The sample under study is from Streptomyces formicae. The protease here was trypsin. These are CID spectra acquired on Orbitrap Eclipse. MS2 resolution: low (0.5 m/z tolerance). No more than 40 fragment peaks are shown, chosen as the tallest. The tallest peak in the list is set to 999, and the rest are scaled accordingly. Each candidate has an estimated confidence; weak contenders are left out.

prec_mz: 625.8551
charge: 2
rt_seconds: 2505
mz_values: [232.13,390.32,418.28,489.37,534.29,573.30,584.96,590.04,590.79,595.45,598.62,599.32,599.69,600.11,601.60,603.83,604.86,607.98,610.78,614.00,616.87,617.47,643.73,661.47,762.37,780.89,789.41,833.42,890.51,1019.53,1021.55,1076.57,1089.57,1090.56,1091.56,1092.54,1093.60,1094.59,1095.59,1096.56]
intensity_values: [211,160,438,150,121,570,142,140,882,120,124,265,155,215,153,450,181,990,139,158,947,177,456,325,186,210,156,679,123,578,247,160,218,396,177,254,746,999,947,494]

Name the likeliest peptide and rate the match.
(tmtpro)-IATAQTEGR
Reliability: 0.99
Alternative assignments: none in contention

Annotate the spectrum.
precursor-H2O 2+ (616.87), y(8) (833.42), b(7) (1019.53), b(1) (418.28), b(4) or y(6) (661.47), y(2) (232.13), y(7) (762.37), b(8) (1076.57), a(1) (390.32), b(5) (789.41), b(2) (489.37), b(6) (890.51)